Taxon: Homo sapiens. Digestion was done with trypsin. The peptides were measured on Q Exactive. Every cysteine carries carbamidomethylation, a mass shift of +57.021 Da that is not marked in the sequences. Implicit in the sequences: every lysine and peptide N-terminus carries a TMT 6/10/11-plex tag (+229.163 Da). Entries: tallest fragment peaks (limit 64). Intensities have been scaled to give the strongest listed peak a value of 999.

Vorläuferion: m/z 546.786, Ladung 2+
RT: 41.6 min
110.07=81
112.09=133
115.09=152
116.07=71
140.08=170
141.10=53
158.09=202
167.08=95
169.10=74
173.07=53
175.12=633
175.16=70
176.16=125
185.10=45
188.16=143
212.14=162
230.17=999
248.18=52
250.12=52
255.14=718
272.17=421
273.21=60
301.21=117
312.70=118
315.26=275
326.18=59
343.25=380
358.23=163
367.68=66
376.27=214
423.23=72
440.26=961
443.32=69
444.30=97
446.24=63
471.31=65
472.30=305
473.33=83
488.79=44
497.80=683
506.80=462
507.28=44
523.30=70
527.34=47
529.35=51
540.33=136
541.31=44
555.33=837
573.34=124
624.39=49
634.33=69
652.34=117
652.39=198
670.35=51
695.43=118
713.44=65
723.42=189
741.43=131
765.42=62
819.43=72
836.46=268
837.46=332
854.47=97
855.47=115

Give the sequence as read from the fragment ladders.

Precursor at m/z 546.786 and 2+, hence neutral mass 1091.557 Da.

y ions read from the C-terminal end; the starting point is water plus a proton (19.018):
y1 175.12: +156.10 = R
y2 272.17: +97.05 = P
y4 440.26: +168.09 = possibly A + P
Remainder from the last y ion to MH+: 652.30 = an open gap

b fragments, read from the N-terminus, starting with one proton (1.007):
b1 343.25: +342.24 = L/I with the terminal +229.16
b2 472.30: +129.05 = E

Given the precursor mass, the b ion at 472.30 and the y ion at 440.26 break bonds that are 181.01 apart: T(+79.97)

Together the steps give LET(ph){168.09}PR, with each open stretch written as its mass. L stands for leucine or isoleucine, which have the same mass.

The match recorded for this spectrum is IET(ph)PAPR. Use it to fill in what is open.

PA accounts for the 168.09 gap (calc. 168.090).
Whole peptide: calculated 1091.558 Da, measured 1091.557.

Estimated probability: 90%
Lower-ranked matches: LET(ph)PAPR (prob. 10%)
Identified fragments under the best match: 175.12 = y1, 272.17 = y2, 440.26 = y4, 343.25 = b1, 472.30 = b2, 158.09 = y1-NH3, 255.14 = y2-NH3, 326.18 = y3-NH3, 423.23 = y4-NH3, 523.30 = y5-H3PO4, 652.34 = y6-H3PO4, 555.33 = b3-H3PO4, 652.39 = b4-H3PO4, 723.42 = b5-H3PO4, 315.26 = a1, 444.30 = a2, 497.80 = parent-H3PO4²⁺, 141.10 = internal-PA-CO, 169.10 = internal-PA, 112.09 = R-NH3 immonium, 230.17 = intact tag